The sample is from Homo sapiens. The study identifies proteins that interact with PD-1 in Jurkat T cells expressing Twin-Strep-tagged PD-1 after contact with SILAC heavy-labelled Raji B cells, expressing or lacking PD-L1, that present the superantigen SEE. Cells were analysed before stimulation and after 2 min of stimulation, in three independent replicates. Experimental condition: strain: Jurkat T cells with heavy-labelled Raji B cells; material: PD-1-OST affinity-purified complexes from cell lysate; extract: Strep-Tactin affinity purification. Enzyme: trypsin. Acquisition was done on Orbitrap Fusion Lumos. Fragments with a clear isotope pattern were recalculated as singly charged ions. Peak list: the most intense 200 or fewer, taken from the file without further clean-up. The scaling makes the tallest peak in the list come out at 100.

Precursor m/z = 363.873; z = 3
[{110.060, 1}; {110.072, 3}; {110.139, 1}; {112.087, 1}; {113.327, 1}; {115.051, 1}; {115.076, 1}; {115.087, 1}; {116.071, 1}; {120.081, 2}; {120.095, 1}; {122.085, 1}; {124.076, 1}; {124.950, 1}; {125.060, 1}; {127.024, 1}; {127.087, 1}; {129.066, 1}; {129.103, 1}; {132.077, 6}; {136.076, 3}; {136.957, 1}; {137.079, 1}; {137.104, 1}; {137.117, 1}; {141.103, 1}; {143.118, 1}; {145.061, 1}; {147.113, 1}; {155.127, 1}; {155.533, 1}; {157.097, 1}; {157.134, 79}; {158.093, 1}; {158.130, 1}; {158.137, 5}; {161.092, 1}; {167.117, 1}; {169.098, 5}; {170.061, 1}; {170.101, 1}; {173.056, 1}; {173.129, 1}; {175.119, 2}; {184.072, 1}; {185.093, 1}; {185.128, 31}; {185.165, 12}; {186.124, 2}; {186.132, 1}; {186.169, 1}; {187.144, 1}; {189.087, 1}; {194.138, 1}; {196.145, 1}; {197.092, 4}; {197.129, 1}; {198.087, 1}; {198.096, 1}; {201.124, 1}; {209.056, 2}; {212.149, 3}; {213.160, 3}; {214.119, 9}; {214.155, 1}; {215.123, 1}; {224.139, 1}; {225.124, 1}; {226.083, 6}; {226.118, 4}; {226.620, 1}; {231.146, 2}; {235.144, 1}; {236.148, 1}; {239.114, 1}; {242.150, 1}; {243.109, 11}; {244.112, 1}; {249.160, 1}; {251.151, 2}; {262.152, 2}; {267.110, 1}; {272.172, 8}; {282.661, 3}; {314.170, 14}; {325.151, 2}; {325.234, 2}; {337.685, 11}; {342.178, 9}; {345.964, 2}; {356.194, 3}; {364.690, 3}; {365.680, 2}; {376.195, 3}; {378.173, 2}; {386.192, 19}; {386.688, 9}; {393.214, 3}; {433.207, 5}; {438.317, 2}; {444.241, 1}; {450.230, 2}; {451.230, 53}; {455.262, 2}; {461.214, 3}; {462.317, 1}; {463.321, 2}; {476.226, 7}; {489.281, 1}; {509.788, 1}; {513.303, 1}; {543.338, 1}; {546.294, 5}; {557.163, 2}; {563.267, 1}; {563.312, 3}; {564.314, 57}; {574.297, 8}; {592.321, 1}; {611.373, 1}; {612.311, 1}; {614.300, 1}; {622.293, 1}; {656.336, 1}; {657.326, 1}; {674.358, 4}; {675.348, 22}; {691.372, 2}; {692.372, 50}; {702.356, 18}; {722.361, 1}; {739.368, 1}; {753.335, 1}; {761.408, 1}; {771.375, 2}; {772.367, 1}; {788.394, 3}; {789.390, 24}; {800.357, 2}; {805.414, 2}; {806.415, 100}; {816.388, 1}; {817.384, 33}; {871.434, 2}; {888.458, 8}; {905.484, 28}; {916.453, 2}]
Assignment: ALVNQLHER[Label:13C(6)15N(4)]
ID confidence: 99%
Modifications: a heavy SILAC label on R9
Calculated monoisotopic mass: 1088.5966 Da
Matched intensity: 70%
Cleavages seen: 8 of 8
Protein: Methylcrotonoyl-CoA carboxylase beta chain, mitochondrial (MCCC2, Q9HCC0)
Position in protein: 51-59
Neutral mass: 1088.597 Da
Fragment assignments: 314.170 is y2+ +ER[Label:13C(6)15N(4)], 451.230 is y3+ +H, 226.118 is y3++, 564.314 is y4+ +L, 282.661 is y4++, 692.372 is y5+ +Q, 806.415 is y6+ +N, 509.788 is y8++ +LV, 185.128 is b2+ +AL, 905.484 is b8+, 674.358 is y5-H2O+, 675.348 is y5-NH3+, 337.685 is y5-H2O++, 789.390 is y6-NH3+, 167.117 is b2-H2O+, 888.458 is b8-NH3+, 444.241 is b8-H2O++, 157.134 is a2+, 185.165 is int(LV-CO), 186.124 is int(VN-CO), 213.160 is int(LV), 214.119 is int(VN), 214.155 is int(QL-CO), 239.114 is int(HE-CO), 242.150 is int(QL), 243.109 is int(NQ), 251.151 is int(LH), 267.110 is int(HE), 342.178 is int(VNQ), 356.194 is int(NQL), 455.262 is int(LVNQ), 110.072 is immonium H, 158.137 is a2+ isotope, 186.132 is b2+ isotope, 186.169 is int(LV-CO) isotope, 215.123 is int(VN) isotope, 226.620 is y3++ isotope, 244.112 is int(NQ) isotope